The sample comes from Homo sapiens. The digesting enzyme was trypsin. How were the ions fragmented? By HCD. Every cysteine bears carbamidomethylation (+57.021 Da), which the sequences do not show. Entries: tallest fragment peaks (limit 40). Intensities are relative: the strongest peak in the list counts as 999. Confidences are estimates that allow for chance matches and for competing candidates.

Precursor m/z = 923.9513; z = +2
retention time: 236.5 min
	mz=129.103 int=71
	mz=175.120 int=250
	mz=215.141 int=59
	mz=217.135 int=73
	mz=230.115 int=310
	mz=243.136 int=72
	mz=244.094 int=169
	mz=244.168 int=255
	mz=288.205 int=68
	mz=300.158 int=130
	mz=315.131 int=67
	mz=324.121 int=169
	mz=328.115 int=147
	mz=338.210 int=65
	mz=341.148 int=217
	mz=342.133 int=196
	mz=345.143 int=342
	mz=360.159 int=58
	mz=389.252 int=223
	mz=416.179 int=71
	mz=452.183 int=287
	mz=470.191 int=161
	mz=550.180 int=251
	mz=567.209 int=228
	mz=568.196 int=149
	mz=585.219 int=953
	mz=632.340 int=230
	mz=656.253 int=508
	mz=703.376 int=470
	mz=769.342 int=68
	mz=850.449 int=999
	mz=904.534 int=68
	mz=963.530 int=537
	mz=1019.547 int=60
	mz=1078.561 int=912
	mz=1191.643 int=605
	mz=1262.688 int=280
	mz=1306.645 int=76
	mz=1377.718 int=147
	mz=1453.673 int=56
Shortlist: {"[-17.0265]-QETQDALDIFANETLR": "99%"}
Modifications: cyclisation to pyroglutamate on the N-terminus
Matched intensity: 85%
Cleavages seen: 12 of 15
Explained peaks: 175.120 y(1) | 215.141 internal-TL | 230.115 internal-TQ | 244.094 internal-QD | 288.205 y(2) | 300.158 internal-DAL | 315.131 internal-QDA | 324.121 b(3)-H2O | 342.133 b(3) | 345.143 internal-TQD | 389.252 y(3) | 416.179 internal-TQDA | 452.183 b(4)-H2O | 470.191 b(4) | 567.209 b(5)-H2O | 568.196 b(5)-NH3 | 585.219 b(5) | 632.340 y(5) | 656.253 b(6) | 703.376 y(6) | 769.342 b(7) | 850.449 y(7) | 963.530 y(8) | 1078.561 y(9) | 1191.643 y(10) | 1262.688 y(11) | 1377.718 y(12)